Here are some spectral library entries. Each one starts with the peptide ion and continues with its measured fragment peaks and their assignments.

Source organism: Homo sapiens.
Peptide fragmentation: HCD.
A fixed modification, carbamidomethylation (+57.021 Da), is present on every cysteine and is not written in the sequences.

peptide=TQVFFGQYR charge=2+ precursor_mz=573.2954
<pre>
(1027.510,4.83) y8-NH3
(916.474,57.86) y7
(817.405,58.06) y6
(800.377,3.23) y6-NH3
(749.404,3.74)
(670.335,42.48) y5
(653.310,4.08) y5-NH3
(636.327,3.87)
(523.266,30.91) y4
(506.240,3.76) y4-NH3
(445.252,3.22)
(338.184,3.42) y2
(333.159,3.17) internal FGQ
(329.184,16.85) b3
(321.158,4.85) y2-NH3
(312.156,3.15) b3-NH3
(311.174,2.73) b3-H2O
(295.148,3.15) internal FF
(267.152,3.59) internal FF-CO
(230.115,100.00) b2
(228.136,2.68) internal QV
(219.151,3.57)
(215.140,3.16)
(213.089,3.64) b2-NH3
(212.104,8.39) b2-H2O
(202.120,3.49) a2
(201.125,3.96)
(195.078,31.67)
(187.146,11.78)
(186.089,3.72) internal GQ
(178.051,6.62)
(175.120,11.71) y1
(169.062,2.70)
(147.114,2.81)
(143.119,3.65)
(136.077,4.31) imm. Y
(129.103,3.96)
(120.082,13.83) imm. F
(119.083,31.30)
(110.072,2.82)
</pre>
Probability correct: 0.99

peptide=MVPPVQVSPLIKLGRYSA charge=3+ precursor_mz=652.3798
<pre>
(1204.704,3.71) y11
(1117.676,3.76) y10
(931.563,11.35)
(907.539,3.94) y8
(863.008,33.91) y16(2+)
(820.470,1.93)
(818.477,16.64)
(814.481,10.29) y15(2+)
(794.453,16.33) y7
(765.953,4.06) y14(2+)
(716.421,6.27) y13(2+)
(707.906,2.10) y13-NH3(2+)
(666.358,25.42) y6
(642.832,3.69)
(634.303,2.37)
(608.341,6.15) internal PPVQVS
(590.331,2.81)
(586.876,3.94)
(575.674,100.00) y16(3+)
(570.004,2.44)
(559.344,2.10) y10(2+)
(553.273,15.36) y5
(551.994,2.74)
(543.323,10.06) y15(3+)
(521.310,3.94) internal PPVQV
(454.275,1.87) y8(2+)
(422.241,3.04) internal PPVQ
(397.730,6.46) y7(2+)
(344.195,2.89)
(325.188,3.11) internal PVQ
(304.675,1.86)
(294.181,2.26) internal VPP
(242.186,1.92) internal IK
(231.116,5.31) b2
(203.121,17.64) a2
(197.129,3.81) internal VP
(184.073,3.33)
(169.134,3.52) internal VP-CO
(158.100,6.03)
(136.076,7.66) imm. Y
</pre>
Probability correct: 0.99

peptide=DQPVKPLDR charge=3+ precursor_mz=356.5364
<pre>
(727.450,15.54) y6
(628.383,53.63) y5
(592.298,21.65)
(527.326,9.12)
(500.287,100.00) y4
(468.273,6.15) y8-NH3(2+)
(421.726,33.38)
(412.760,30.93) y7(2+)
(403.235,9.93) y3
(375.083,9.91)
(374.085,10.81)
(365.183,35.80)
(359.032,21.07)
(345.844,8.02)
(333.214,6.85)
(314.695,10.42) y5(2+)
(307.682,6.18)
(287.009,43.82)
(286.013,73.33)
(284.012,44.08)
(281.983,11.83)
(275.508,6.27) y7(3+)
(250.647,10.94) y4(2+)
(244.095,18.27) b2
(237.992,11.78)
(227.068,15.56) b2-NH3
(226.084,6.85) b2-H2O
(213.995,9.88)
(209.058,8.83)
(200.141,12.05)
(197.130,15.11)
(175.121,21.59) y1
(169.135,40.69)
(159.114,8.89)
(147.114,13.64)
(141.104,9.85)
(133.062,50.08)
(130.088,10.16)
(129.104,57.39)
(110.073,7.63)
</pre>
Probability correct: 0.99